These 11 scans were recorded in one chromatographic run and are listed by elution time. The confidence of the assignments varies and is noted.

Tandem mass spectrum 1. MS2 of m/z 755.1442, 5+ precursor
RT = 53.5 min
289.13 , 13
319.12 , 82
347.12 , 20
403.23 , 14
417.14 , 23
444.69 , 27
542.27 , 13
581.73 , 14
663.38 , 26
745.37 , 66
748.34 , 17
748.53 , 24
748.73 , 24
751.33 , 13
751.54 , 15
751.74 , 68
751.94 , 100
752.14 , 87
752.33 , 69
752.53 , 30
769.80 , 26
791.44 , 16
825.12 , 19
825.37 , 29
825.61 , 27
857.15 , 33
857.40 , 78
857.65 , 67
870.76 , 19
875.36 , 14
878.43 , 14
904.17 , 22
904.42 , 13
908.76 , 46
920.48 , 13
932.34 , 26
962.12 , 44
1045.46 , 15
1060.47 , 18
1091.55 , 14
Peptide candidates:
1. C[Carbamidomethyl]WKFEHC[Carbamidomethyl]NFNDVTTRLRENELTYYC[Carbamidomethyl]C[Carbamidomethyl]KK 60%
Observed mass: 3770.685 Da
Peaks accounted for:
y(17)+++ 745.37
y(20)+++ 870.76
y(21)+++ 908.76
y(22)+++ 962.12
b(2) 347.12
b(6)++ 444.69
b(8)++ 581.73
b(11)++ 769.80
a(2) 319.12
prec-H2O^5 751.54
prec-NH3^5 751.74
internal KFEH 542.27
prec-NH3^5 13C 751.94
prec-NH3^5 13C2 752.14
prec-NH3^5 13C3 752.33

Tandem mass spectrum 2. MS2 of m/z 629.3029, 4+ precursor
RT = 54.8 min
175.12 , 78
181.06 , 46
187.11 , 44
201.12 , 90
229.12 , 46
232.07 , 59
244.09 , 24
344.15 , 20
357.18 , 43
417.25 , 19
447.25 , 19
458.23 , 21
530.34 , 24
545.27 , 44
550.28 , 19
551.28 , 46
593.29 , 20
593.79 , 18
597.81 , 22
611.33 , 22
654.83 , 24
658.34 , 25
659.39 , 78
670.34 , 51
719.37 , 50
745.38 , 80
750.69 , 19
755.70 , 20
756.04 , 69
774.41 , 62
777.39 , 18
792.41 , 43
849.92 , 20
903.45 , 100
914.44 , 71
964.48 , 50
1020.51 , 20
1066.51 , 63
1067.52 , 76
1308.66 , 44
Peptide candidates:
1. [Carbamyl]-GMQDLVEDFKNKYEDEINKR 99%
Monoisotopic mass: 2513.1857 Da; Backbone bonds with an ion: 14 of 19; Protein: Keratin, type II cytoskeletal 6A (KRT6A, P02538); Observed mass: 2513.182 Da
Peaks accounted for:
y(1) 175.12
y(3) 417.25
y(4) 530.34
y(5) 659.39
y(6) 774.41
y(7) 903.45
y(8) 1066.51
y(9)++ 597.81
y(10) 1308.66
y(10)++ 654.83
y(12)++ 792.41
y(13)++ 849.92
y(14)++ 914.44
y(16)++ 1020.51
b(2) 232.07
internal DL-CO 201.12
internal DL 229.12
internal QD 244.09
internal VED 344.15
internal QDL 357.18
y(8) 13C 1067.52

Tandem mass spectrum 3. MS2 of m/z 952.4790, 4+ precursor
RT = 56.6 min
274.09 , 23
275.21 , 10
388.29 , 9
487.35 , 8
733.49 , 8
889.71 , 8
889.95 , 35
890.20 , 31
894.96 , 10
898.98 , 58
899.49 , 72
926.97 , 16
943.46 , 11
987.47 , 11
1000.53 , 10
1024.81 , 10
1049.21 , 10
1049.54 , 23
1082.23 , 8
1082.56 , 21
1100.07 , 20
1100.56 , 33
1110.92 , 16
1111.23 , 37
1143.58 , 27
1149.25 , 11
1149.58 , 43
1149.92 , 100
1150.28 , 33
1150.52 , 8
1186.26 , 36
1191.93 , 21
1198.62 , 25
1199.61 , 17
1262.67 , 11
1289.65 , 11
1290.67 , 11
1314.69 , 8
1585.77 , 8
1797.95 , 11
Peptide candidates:
1. TMQDSVEDFKTKYEEEINKRTAAENDFVVLKK via the M+1 peak 85%
Monoisotopic mass: 3804.8880 Da; Backbone bonds with an ion: 8 of 31; Protein: Keratin, type II cytoskeletal 4 (KRT4, P19013); Observed mass: 3805.887 Da (M+1 peak)
Peaks accounted for:
y(2) 275.21
y(3) 388.29
y(4) 487.35
y(6) 733.49
y(20)++ 1198.62
y(21)++ 1262.67
y(29)+++ 1149.25
y(30)+++ 1191.93
y(29)+++ 13C 1149.58
y(29)+++ 13C2 1149.92

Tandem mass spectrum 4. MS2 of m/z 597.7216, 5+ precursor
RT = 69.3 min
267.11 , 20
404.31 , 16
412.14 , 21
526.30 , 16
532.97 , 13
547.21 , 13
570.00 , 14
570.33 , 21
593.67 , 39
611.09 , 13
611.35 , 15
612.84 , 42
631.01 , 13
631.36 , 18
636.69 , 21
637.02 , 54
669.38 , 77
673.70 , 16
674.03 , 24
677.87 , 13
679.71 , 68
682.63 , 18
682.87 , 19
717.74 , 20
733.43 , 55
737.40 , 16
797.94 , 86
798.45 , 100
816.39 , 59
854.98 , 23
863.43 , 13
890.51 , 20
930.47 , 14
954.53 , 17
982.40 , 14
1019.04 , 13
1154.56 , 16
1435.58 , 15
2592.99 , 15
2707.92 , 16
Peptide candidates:
1. EENGLKYIEEAIEKLSKRHQYHIR via the M+1 peak 90%
Monoisotopic mass: 2982.5676 Da; Backbone bonds with an ion: 8 of 23; Protein: Glutamine synthetase (GLUL, P15104); Observed mass: 2983.572 Da (M+1 peak)
Peaks accounted for:
y(9)++ 612.84
y(10)++ 669.38
y(11)++ 733.43
y(12)++ 797.94
y(13)+++ 570.00
y(14)+++ 593.67
y(15)++ 954.53
y(15)+++ 636.69
y(16)++ 1019.04
y(16)+++ 679.71
b(4)-H2O 412.14
b(7)-H2O 816.39
y(13)+++ 13C 570.33
y(15)+++ 13C 637.02

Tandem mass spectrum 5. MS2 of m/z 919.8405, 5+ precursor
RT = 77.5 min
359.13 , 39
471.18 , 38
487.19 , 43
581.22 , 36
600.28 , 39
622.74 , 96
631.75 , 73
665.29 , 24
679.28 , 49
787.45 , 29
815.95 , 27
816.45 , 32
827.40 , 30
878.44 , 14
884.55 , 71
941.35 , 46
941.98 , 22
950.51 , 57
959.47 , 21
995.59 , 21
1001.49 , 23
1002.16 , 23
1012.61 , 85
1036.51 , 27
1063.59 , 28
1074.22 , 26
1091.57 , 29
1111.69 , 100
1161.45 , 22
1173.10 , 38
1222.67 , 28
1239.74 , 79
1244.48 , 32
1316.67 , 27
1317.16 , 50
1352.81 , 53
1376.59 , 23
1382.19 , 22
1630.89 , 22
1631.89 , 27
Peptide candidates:
1. HMHFDGTDYGTLLSQQMGMVYALDHDPVENKIYFAHTALK via the M+1 peak 90%
Monoisotopic mass: 4593.1556 Da; Backbone bonds with an ion: 12 of 39; Protein: Pro-epidermal growth factor (EGF, P01133); Observed mass: 4594.166 Da (M+1 peak)
Peaks accounted for:
y(7) 787.45
y(8) 950.51
y(9) 1063.59
y(14) 1630.89
y(14)++ 815.95
y(16)++ 941.98
y(19)++ 1091.57
y(20)++ 1173.10
y(23)++ 1316.67
y(24)++ 1382.19
b(8) 941.35
b(8)++ 471.18
b(10) 1161.45
b(10)++ 581.22
b(11)++ 631.75
b(11)-H2O 1244.48
b(11)-H2O++ 622.74
b(12)-H2O++ 679.28
y(14)++ 13C 816.45
y(14) 13C 1631.89

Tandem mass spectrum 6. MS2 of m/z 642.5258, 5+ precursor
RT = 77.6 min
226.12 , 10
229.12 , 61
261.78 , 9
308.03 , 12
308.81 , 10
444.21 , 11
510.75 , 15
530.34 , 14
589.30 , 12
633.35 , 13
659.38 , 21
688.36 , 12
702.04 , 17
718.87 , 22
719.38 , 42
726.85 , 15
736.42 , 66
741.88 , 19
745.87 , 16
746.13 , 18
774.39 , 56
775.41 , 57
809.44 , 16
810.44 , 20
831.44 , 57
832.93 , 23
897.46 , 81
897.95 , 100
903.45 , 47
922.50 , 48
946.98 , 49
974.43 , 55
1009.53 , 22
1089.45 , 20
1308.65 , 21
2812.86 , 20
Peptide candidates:
1. LDSELRNMQDLVEDLKNKYEDEINKR via the M+1 peak 90%
Monoisotopic mass: 3206.5878 Da; Backbone bonds with an ion: 10 of 25; Observed mass: 3207.593 Da (M+1 peak)
Peaks accounted for:
y(4) 530.34
y(5) 659.38
y(7) 903.45
y(10) 1308.65
y(11)++ 718.87
y(12)++ 775.41
y(13)++ 832.93
y(14)++ 897.46
y(15)++ 946.98
b(2) 229.12
y(11)++ 13C 719.38

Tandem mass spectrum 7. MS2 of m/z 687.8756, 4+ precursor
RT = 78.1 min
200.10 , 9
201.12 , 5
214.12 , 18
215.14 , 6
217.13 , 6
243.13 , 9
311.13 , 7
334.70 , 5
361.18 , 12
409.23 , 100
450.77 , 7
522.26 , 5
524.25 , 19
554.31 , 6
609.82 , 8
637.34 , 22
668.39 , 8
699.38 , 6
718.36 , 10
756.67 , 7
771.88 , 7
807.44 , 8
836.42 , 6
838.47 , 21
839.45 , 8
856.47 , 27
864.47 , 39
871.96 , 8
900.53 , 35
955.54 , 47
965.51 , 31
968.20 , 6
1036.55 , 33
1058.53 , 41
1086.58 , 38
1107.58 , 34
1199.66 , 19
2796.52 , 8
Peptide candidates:
1. KLISPESTVMLLEAQAATGGIIDPHR via the M+1 peak 90%
Monoisotopic mass: 2746.4688 Da; Backbone bonds with an ion: 14 of 25; Protein: Desmoplakin (DSP, P15924); Observed mass: 2747.473 Da (M+1 peak)
Peaks accounted for:
y(3) 409.23
y(4) 524.25
y(5) 637.34
y(7) 807.44
y(8) 864.47
y(9) 965.51
y(10) 1036.55
y(11) 1107.58
y(14)++ 718.36
b(6) 668.39
b(6)++ 334.70
b(8) 856.47
b(9) 955.54
b(10) 1086.58
b(11) 1199.66
y(12)-NH3++ 609.82
b(8)-H2O 838.47
b(8)-NH3 839.45
internal AQ 200.10
internal IS 201.12
internal LE-CO 215.14
internal LE 243.13

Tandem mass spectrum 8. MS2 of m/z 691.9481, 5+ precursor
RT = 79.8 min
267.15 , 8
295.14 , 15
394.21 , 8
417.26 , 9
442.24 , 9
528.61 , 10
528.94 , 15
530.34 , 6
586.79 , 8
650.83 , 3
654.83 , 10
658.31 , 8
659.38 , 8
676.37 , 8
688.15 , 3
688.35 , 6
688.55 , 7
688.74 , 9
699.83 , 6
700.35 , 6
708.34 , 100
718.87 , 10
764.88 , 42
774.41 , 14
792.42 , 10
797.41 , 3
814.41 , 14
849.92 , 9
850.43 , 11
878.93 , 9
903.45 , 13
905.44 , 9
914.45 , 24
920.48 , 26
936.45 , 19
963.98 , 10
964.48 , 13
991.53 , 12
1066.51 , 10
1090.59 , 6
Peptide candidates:
1. GRLDSELRNMQDLVEDFKNKYEDEINKR via the M+1 peak 90%
Monoisotopic mass: 3453.6947 Da; Backbone bonds with an ion: 17 of 27; Protein: Keratin, type II cytoskeletal 5 (KRT5, P13647); Observed mass: 3454.704 Da (M+1 peak)
Peaks accounted for:
y(3) 417.26
y(4) 530.34
y(5) 659.38
y(6) 774.41
y(7) 903.45
y(8) 1066.51
y(10)++ 654.83
y(11)++ 718.87
y(12)++ 792.42
y(12)+++ 528.61
y(13)++ 849.92
y(14)++ 914.45
y(15)++ 963.98
b(4) 442.24
b(6) 658.31
b(10)++ 586.79
b(11)++ 650.83
b(12)++ 708.34
b(13)++ 764.88
b(14)++ 814.41
b(15)++ 878.93
b(16)++ 936.45
y(14)-H2O++ 905.44
b(12)-NH3++ 699.83
prec-H2O^5 688.15
prec-NH3^5 688.35
y(12)+++ 13C 528.94
prec-NH3^5 13C 688.55
y(13)++ 13C 850.43
y(15)++ 13C 964.48

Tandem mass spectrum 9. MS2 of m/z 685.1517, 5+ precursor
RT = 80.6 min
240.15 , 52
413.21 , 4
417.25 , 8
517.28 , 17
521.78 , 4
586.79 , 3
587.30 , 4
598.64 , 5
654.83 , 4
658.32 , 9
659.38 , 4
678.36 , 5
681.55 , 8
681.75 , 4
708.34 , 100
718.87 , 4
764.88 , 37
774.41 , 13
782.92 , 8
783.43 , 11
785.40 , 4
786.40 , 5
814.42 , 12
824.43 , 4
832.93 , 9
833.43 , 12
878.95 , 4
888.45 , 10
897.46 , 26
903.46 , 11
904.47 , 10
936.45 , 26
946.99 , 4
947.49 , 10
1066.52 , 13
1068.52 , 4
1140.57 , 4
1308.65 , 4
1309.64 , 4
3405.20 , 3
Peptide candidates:
1. GRLDSELRNMQDLVEDLKNKYEDEINKR via the M+1 peak 90%
Monoisotopic mass: 3419.7103 Da; Backbone bonds with an ion: 14 of 27; Observed mass: 3420.722 Da (M+1 peak)
Peaks accounted for:
y(3) 417.25
y(5) 659.38
y(6) 774.41
y(7) 903.46
y(8) 1066.52
y(10) 1308.65
y(10)++ 654.83
y(11)++ 718.87
y(12)+++ 517.28
y(13)++ 832.93
y(14)++ 897.46
y(14)+++ 598.64
y(15)++ 946.99
b(6) 658.32
b(10)++ 586.79
b(12)++ 708.34
b(13)++ 764.88
b(14)++ 814.42
b(15)++ 878.95
b(16)++ 936.45
y(13)-NH3++ 824.43
y(14)-H2O++ 888.45
prec-NH3^5 681.55
prec-NH3^5 13C 681.75
y(13)++ 13C 833.43
y(15)++ 13C 947.49

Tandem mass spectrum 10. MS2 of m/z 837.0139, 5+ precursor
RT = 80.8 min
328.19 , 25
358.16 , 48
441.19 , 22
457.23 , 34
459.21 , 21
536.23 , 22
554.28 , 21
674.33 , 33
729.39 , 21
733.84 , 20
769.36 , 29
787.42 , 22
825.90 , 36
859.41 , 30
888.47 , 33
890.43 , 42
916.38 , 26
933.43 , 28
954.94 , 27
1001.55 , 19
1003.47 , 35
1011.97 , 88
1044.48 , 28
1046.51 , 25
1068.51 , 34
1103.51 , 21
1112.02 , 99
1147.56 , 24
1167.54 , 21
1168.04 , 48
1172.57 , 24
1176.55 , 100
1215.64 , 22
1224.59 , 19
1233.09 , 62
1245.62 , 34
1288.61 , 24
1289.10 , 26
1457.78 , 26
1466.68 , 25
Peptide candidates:
1. VLDELTLSKTDLEMQIESLNEELAYMKKNHEEEMK 99%
Monoisotopic mass: 4180.0266 Da; Backbone bonds with an ion: 18 of 34; Protein: Keratin, type I cytoskeletal 13 (KRT13, P13646); Observed mass: 4180.033 Da
Peaks accounted for:
y(4) 536.23
y(7) 916.38
y(8) 1044.48
y(9) 1172.57
y(11) 1466.68
y(11)++ 733.84
y(12)++ 769.36
y(13)++ 825.90
y(14)++ 890.43
y(15)++ 954.94
y(16)++ 1011.97
y(17)++ 1068.51
y(18)++ 1112.02
y(19)++ 1176.55
y(20)++ 1233.09
b(3) 328.19
b(4) 457.23
b(11) 1215.64
b(13) 1457.78
b(13)++ 729.39
b(27)+++ 1046.51
y(16)-NH3++ 1003.47
y(18)-NH3++ 1103.51
y(19)-H2O++ 1167.54
y(19)-NH3++ 1168.04
y(20)-NH3++ 1224.59
y(21)-NH3++ 1288.61
internal LDE 358.16
internal DELT 459.21

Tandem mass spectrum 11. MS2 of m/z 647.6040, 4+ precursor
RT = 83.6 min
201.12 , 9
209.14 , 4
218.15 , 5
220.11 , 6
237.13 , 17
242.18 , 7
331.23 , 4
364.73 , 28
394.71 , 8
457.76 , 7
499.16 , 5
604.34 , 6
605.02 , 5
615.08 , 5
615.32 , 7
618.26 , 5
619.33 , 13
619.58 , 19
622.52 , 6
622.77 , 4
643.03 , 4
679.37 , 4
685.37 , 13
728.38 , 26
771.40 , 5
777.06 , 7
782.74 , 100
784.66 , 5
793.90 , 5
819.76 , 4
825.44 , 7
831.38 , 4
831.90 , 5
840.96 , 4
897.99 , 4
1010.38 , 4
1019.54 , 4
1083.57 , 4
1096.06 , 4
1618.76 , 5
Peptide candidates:
1. LKYENELALRQSVEADINGLRR 90%
Monoisotopic mass: 2586.3878 Da; Backbone bonds with an ion: 9 of 21; Protein: Keratin, type I cytoskeletal 13 (KRT13, P13646); Observed mass: 2586.387 Da
Peaks accounted for:
y(6)++ 364.73
y(8)++ 457.76
y(11)++ 615.32
y(12)++ 679.37
y(16)+++ 604.34
y(18)+++ 685.37
y(19)+++ 728.38
y(20)+++ 782.74
y(21)+++ 825.44
y(21)++++ 619.33
b(2) 242.18
y(15)-NH3++ 840.96
y(19)-NH3++ 1083.57
y(21)++++ 13C 619.58

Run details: The sample was sourced from Homo sapiens. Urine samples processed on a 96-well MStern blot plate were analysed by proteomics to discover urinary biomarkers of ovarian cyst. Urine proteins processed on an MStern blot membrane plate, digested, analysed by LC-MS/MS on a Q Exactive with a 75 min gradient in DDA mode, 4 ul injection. The digesting enzyme was trypsin. Tandem mass spectra were obtained by HCD.